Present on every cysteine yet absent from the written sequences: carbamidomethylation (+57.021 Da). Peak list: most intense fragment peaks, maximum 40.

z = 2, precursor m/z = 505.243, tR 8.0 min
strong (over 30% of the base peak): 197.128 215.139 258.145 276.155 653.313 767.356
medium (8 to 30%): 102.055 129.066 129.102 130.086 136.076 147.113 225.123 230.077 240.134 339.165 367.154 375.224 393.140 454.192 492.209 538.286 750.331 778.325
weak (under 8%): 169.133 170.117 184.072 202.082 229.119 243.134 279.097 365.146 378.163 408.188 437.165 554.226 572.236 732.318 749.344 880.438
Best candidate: Q(+0.98)INDYVEK
Posterior probability: 99%
PTMs: deamidation on Q1 | Calculated monoisotopic mass: 1008.4764 Da | Protein match: Alpha-1-antitrypsin (SERPINA1, P01009) | Residues whose order the peaks leave open: none
Marked peaks: 147.11 -> y1; 276.16 -> y2; 375.22 -> y3; 538.29 -> y4; 653.31 -> y5; 767.36 -> y6; 880.44 -> y7; 243.13 -> b2; 129.10 -> y1-H2O; 130.09 -> y1-NH3; 258.15 -> y2-H2O; 749.34 -> y6-H2O; 750.33 -> y6-NH3; 225.12 -> b2-H2O; 339.17 -> b3-H2O; 454.19 -> b4-H2O; 102.06 -> a1; 215.14 -> a2; 202.08 -> int. ND-CO; 229.12 -> int. VE; 230.08 -> int. ND; 279.10 -> int. DY; 378.16 -> int. DYV; 393.14 -> int. NDY; 492.21 -> int. NDYV; 136.08 -> immonium Y

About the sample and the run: Sample source (organism): Homo sapiens. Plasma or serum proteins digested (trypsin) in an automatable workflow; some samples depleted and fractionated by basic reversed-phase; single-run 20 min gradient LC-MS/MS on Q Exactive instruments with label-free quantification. Digested with trypsin. Fragmentation | HCD.